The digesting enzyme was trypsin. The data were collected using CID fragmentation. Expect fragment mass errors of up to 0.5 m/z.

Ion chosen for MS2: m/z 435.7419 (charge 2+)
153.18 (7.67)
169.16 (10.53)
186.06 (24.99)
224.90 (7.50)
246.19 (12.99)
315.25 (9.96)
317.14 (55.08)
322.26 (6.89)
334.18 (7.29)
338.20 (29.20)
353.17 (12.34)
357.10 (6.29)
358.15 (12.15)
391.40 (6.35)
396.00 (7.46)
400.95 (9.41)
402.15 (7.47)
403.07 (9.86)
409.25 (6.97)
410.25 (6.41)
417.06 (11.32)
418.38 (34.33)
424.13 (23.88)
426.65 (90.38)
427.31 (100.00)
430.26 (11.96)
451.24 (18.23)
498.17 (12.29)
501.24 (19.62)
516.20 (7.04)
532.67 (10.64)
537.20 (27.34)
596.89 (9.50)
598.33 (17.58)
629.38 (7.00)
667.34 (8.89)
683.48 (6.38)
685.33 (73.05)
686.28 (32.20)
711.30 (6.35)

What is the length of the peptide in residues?
8 residues.

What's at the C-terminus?
The residue is lysine (K).

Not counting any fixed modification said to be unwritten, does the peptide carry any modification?
Yes, this peptide has a heavy SILAC label on K8.

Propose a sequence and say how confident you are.
ANSFLGQK[+6.0201]
Confidence: very high, 99%

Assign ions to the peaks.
[(153.18, "y_1"), (169.16, "b_2-NH3"), (186.06, "b_2"), (334.18, "y_6-H2O++"), (338.20, "y_3"), (403.07, "b_4-NH3"), (426.65, "prec-H2O++"), (451.24, "y_4"), (516.20, "b_5-NH3"), (598.33, "y_5"), (667.34, "y_6-H2O"), (685.33, "y_6"), (686.28, "y_6 isotope")]

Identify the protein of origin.
Complement C4-A (C4a, A0AAQ4VMX2), residues 1167 to 1174 (not unique: other genes encoding it, 4).